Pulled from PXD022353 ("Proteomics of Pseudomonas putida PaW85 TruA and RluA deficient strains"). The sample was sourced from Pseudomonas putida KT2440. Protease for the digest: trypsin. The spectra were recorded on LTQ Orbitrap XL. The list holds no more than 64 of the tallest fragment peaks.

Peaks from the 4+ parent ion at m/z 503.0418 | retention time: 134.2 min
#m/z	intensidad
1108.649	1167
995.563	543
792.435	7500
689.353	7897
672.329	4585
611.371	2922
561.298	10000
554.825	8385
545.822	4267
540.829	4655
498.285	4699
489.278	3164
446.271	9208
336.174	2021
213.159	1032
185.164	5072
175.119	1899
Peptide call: LDKGRGPVATILVQDGTLR
Confidence: high
Next best: none found
Precursor mass error: -2.4 ppm | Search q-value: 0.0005 | Source protein: Translation initiation factor IF-2 (infB, Q88DV7) | Residues: 531-549 | Organism: Pseudomonas putida | Residues the ladder does not order: L1-T10, G16-L18
Identified fragments: y5 561.298, y4 446.271, b11++ 554.825, y6 689.353, internal-LV-CO 185.164, b10++ 498.285, y6-NH3 672.329, b11-H2O++ 545.822, b10-H2O++ 489.278, b12++ 611.371, y6-H2O++ 336.174, y1 175.119, b11 1108.649, internal-LV 213.159, b10 995.563